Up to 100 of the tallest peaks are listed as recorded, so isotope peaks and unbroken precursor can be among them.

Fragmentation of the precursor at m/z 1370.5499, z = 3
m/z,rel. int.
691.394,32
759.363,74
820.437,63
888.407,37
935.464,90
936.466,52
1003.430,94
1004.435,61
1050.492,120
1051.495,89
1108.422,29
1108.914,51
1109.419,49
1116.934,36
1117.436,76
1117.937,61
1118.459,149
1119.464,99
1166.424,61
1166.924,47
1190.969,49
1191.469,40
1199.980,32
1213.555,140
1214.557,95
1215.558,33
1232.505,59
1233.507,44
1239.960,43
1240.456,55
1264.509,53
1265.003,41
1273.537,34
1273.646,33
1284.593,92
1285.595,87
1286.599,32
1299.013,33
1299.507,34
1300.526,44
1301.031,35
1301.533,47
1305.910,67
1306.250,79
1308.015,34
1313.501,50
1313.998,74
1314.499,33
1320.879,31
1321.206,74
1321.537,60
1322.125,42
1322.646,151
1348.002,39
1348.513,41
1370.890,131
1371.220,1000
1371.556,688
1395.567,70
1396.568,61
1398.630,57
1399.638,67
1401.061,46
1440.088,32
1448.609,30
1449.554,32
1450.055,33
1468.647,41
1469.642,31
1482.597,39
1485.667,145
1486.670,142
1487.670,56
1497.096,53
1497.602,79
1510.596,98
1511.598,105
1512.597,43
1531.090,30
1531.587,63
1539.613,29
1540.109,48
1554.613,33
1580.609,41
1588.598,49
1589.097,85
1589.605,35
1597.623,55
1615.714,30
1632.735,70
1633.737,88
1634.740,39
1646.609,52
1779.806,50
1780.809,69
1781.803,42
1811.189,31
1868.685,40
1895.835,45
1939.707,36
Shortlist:
  [TMT6plex]-HYNDEDDNYDS[Phospho]NFYNDFFSNAYDDESNNK[TMT6plex] (almost certain, 99%)
PTMs: a TMT 6/10/11-plex tag on the N-terminus, phosphorylation on S11 and a TMT 6/10/11-plex tag on K29; Chemical formula: C169[13C]8H236N41[15N]2O69P; Theoretical neutral mass: 4108.6227 Da; Mass error: +1.3 ppm; Explained intensity: 44%; Bonds covered: 17 of 28; Protein: Uncharacterized protein (PF3D7_0604300, C6KSP1); Neutral mass: 4108.628 Da; Stretches of unproven order: H1-D4, S11-D16, S26-K29
Ions assigned: 691.394 is y4 | 820.437 is y5 +E | 935.464 is y6 +D | 1050.492 is y7 +D | 1213.555 is y8 +Y | 1284.593 is y9 +A | 1398.630 is y10 +N | 1485.667 is y11 +S | 1632.735 is y12 +F | 1779.806 is y13 +F | 1300.526 is y19²⁺ | 759.363 is b4 | 888.407 is b5 +E | 1003.430 is b6 +D | 1118.459 is b7 +D | 1232.505 is b8 +N | 1395.567 is b9 +Y | 1510.596 is b10 +D | 1468.647 is y11-NH3 | 1615.714 is y12-NH3 | 1116.934 is b16-H3PO4²⁺ | 1348.002 is b19-NH3²⁺ | 1482.597 is a10 | 936.466 is y6 isotope | 1004.435 is b6 isotope | 1051.495 is y7 isotope | 1117.436 is b16-H3PO4²⁺ isotope | 1117.937 is b16-H3PO4²⁺ 2nd isotope | 1119.464 is b7 isotope | 1214.557 is y8 isotope | 1215.558 is y8 2nd isotope | 1233.507 is b8 isotope | 1285.595 is y9 isotope | 1286.599 is y9 2nd isotope | 1301.031 is y19²⁺ isotope | 1301.533 is y19²⁺ 2nd isotope | 1348.513 is b19-NH3²⁺ isotope | 1396.568 is b9 isotope | 1399.638 is y10 isotope | 1469.642 is y11-NH3 isotope | 1486.670 is y11 isotope | 1487.670 is y11 2nd isotope | 1511.598 is b10 isotope | 1512.597 is b10 2nd isotope | 1633.737 is y12 isotope | 1634.740 is y12 2nd isotope | 1780.809 is y13 isotope | 1781.803 is y13 2nd isotope

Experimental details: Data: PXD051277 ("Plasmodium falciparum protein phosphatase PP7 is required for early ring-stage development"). Source organism: Plasmodium falciparum 3D7. Recorded for this sample: strain: 3D7 DiCre PP7-HA:loxP; material: schizonts (saponin-lysed parasite pellet); medium: RPMI 1640 with Albumax II in human erythrocytes; extract: SMOAC phosphopeptide enrichment, basic reversed-phase fractionation; tmt channels: vehicle (DMSO) vs rapamycin-induced PP7 disruption, 5 each; fraction: fraction 4. Proteolytic enzyme: trypsin. The mass spectrometer used was Orbitrap Eclipse, with CID as the fragmentation method.